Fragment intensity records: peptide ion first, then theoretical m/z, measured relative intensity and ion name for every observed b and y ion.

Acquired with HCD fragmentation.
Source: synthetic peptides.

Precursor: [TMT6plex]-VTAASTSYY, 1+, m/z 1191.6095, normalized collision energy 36
329.239 87 b1
430.286 83 b2
501.323 100 b3
572.361 88 b4
659.393 57 b5
760.440 22 b6
847.472 20 b7

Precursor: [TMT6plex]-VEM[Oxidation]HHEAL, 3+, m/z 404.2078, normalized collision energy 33
132.102 67 y1
203.139 19 y2
329.239 21 b1
371.691 12 b4++
440.221 83 b5++
458.281 36 b2
469.241 3 y4
504.742 100 b6++
540.261 29 b7++
605.317 15 b3
606.299 7 y5
742.376 68 b4

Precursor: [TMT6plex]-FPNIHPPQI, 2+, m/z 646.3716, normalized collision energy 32
260.160 2 y2
357.213 16 y3
377.239 14 b1
419.742 14 b5++
454.266 100 y4
468.269 5 b6++
580.824 6 b8++
588.334 7 b3
591.325 2 y5
701.418 25 b4
838.477 44 b5
915.505 2 y8